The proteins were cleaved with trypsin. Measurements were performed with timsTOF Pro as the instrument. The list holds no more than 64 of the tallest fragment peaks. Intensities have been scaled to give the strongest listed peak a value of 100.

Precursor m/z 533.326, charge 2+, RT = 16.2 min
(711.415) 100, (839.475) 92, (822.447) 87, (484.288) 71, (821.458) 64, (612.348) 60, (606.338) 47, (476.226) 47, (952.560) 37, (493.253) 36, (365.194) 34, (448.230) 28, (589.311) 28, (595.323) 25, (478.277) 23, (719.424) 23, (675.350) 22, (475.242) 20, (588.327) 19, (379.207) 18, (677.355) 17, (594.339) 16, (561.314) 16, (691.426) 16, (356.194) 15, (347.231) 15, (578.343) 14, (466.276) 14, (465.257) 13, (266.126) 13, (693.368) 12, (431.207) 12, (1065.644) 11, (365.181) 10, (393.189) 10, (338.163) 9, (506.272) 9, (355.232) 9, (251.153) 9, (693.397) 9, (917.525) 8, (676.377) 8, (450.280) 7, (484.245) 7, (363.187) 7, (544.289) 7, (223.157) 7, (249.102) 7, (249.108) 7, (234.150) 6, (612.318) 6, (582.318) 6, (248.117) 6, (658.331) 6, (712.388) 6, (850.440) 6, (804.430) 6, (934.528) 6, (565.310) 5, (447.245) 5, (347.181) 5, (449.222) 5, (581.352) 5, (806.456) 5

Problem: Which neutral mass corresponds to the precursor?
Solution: A neutral mass of 1064.637 Da follows from (m/z − 1.00728) × 2.

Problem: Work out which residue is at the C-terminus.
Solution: K, that is, lysine.

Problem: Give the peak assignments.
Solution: 266.126 = int(QH), 347.231 = y3, 355.232 = b3, 356.194 = int(QVQ), 365.194 = int(VQH), 379.207 = int(QHI), 466.276 = y4-H2O, 478.277 = int(VQHI), 484.288 = y4, 493.253 = int(QVQH), 594.339 = y5-H2O, 595.323 = y5-NH3, 612.348 = y5, 691.426 = a6, 711.415 = y6, 719.424 = b6, 821.458 = y7-H2O, 822.447 = y7-NH3, 839.475 = y7, 952.560 = y8, 1065.644 = prec

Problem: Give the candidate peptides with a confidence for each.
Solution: LLQVQHISK
ID confidence: firm
Not ruled out: none close

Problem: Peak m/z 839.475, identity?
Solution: Peak m/z 839.475 -> y7: the last 7 residues (QVQHISK), charge 1+.